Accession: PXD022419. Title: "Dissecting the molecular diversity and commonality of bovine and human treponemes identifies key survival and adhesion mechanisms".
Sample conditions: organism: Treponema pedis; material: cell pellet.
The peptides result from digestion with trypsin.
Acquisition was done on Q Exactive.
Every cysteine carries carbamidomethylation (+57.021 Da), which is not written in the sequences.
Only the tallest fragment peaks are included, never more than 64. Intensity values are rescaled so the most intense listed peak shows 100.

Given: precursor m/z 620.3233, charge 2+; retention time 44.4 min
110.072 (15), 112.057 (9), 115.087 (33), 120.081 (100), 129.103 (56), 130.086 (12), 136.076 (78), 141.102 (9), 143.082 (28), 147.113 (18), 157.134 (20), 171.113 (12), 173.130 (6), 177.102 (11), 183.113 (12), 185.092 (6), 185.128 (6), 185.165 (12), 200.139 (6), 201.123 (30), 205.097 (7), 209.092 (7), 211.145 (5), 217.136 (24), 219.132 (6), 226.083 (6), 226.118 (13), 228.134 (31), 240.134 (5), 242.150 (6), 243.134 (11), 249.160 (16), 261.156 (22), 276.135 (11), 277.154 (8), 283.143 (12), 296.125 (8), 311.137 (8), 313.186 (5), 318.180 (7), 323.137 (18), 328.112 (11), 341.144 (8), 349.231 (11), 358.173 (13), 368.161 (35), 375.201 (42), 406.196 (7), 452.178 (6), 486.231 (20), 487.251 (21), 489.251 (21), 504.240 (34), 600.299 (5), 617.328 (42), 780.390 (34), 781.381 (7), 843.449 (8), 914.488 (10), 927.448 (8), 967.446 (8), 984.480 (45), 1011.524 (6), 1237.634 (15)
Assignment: AAIGFYLENNK - 0.99
Modified residues: none
Molecular formula: C57H86N14O17
Theoretical neutral mass: 1238.6295 Da
Mass error: +2.0 ppm
Bond coverage: 9 of 10
Protein: Serine protease (TPE_0763, S6A859)
Stretches of unproven order: none
Peak identities: 115.087 a2; 120.081 imm(F); 129.103 y1-H2O; 130.086 y1-NH3; 136.076 imm(Y); 143.082 b2; 147.113 y1; 157.134 internal AI-CO; 171.113 internal IG; 177.102 internal GF-CO; 185.128 internal AI; 205.097 internal GF; 242.150 internal AIG; 243.134 internal LE; 249.160 internal YL-CO; 261.156 y2; 277.154 internal YL; 283.143 internal FY-CO; 311.137 internal FY; 313.186 b4; 318.180 internal IGF; 358.173 y3-NH3; 368.161 internal GFY; 375.201 y3; 406.196 internal YLE; 486.231 y4-H2O; 504.240 y4; 600.299 y5-NH3; 617.328 y5; 780.390 y6; 927.448 y7; 967.446 y8-NH3; 984.480 y8